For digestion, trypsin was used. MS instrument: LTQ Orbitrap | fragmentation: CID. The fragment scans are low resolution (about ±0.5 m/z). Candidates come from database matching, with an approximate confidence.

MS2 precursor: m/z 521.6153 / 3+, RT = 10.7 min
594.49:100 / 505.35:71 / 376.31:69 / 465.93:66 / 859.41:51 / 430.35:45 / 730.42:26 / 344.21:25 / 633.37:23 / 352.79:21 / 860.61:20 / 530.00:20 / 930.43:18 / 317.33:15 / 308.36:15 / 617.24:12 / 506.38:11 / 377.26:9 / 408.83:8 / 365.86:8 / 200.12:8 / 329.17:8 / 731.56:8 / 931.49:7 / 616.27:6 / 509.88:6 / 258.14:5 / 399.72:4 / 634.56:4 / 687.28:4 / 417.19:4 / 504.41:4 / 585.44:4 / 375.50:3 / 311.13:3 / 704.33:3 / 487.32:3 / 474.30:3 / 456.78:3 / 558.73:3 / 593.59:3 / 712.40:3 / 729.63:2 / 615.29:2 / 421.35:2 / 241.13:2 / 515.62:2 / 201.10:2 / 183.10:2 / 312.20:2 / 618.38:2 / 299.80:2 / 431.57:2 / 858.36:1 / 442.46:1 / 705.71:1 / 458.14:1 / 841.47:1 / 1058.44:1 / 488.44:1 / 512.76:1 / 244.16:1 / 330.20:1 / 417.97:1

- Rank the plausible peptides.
  (+229.16)-EEEIEAQEK(+229.16)
Confidence: 0.99
Alternatives: -

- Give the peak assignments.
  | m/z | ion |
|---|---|
| 594.49 | b8^2 |
| 505.35 | y2 |
| 376.31 | y1 |
| 465.93 | b6^2 |
| 859.41 | b5 |
| 430.35 | b5^2 |
| 730.42 | b4 |
| 633.37 | y3 |
| 352.79 | y4^2 |
| 530.00 | b7^2 |
| 930.43 | b6 |
| 317.33 | y3^2 |
| 617.24 | b3 |
| 506.38 | y2 13C |
| 377.26 | y1 13C |
| 365.86 | b4^2 |
| 731.56 | b4 13C |
| 931.49 | b6 13C |
| 616.27 | y3-NH3 |
| 634.56 | y3 13C |
| 417.19 | y5^2 |
| 585.44 | b8-H2O^2 |
| 704.33 | y4 |
| 487.32 | y2-H2O |
| 456.78 | b6-H2O^2 |
| 712.40 | b4-H2O |
| 615.29 | y3-H2O |
| 421.35 | b5-H2O^2 |
| 618.38 | b3 13C |
| 488.44 | y2-H2O 13C |

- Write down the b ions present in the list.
  b3, b4, b5, b6, b7 and b8.

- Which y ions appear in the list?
  y1, y2, y3, y4 and y5.